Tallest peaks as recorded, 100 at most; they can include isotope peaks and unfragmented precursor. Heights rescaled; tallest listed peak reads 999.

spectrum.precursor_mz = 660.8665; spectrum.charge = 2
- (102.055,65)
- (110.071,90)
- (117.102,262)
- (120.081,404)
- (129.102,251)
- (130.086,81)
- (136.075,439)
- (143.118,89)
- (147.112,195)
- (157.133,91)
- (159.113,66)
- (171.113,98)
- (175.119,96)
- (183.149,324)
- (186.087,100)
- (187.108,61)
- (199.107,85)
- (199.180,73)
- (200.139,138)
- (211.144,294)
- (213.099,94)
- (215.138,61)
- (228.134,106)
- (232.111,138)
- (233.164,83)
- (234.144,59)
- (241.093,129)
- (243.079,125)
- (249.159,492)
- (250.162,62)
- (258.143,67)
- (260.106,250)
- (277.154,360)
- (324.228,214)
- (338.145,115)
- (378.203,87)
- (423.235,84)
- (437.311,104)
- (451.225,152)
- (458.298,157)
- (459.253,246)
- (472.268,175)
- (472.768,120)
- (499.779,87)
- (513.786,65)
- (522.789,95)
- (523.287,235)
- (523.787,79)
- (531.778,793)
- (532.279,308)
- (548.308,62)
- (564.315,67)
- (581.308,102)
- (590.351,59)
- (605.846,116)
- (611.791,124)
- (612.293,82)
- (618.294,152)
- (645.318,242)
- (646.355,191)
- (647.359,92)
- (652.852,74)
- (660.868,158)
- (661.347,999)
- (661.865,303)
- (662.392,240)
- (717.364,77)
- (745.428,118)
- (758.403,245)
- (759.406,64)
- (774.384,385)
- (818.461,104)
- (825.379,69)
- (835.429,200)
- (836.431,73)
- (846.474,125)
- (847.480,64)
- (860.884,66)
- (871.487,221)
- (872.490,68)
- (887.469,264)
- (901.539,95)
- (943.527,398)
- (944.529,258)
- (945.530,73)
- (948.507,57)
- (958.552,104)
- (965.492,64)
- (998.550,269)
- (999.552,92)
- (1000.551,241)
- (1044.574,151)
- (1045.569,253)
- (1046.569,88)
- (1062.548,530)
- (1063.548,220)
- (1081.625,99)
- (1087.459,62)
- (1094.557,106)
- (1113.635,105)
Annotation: 147.112 = y1 +K | 458.298 = y4 +PTL | 646.355 = y6 +GM | 745.428 = y7 +V | 846.474 = y8 +T | 943.527 = y9 +P | 472.268 = y9^2+ | 1044.574 = y10 +T | 522.789 = y10^2+ | 277.154 = b2 +YL | 378.203 = b3 +T | 129.102 = y1-H2O | 130.086 = y1-NH3 | 513.786 = y10-H2O^2+ | 249.159 = a2 | 660.868 = parent^2+ | 258.143 = int(TVG) | 136.075 = Y immonium | 250.162 = a2 M+1 | 472.768 = y9^2+ M+1 | 647.359 = y6 M+1 | 847.480 = y8 M+1 | 944.529 = y9 M+1 | 945.530 = y9 M+2
Call: YLTPTVGMPTLK
Confidence: firm
Calculated mass: 1319.7159 Da
Precursor error: +1.9 ppm
Matched intensity: 25%
Bond coverage: 7 of 11
Residues the ladder does not order: Y1-L2, G7-M8, P9-L11
Apparently also in the isolation window: VC(cam)PM(ox)DLTAALSK/2 at m/z 661.33, with 234.144 = y2 | 260.106 = b2 | 590.351 = y6 | 818.461 = y8 | 965.492 = y9 | 1062.548 = y10

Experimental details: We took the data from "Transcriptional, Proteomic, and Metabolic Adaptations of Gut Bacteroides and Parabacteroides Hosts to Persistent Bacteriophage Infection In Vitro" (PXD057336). Cleavage enzyme: trypsin. Instrument: Orbitrap Exploris 480, HCD.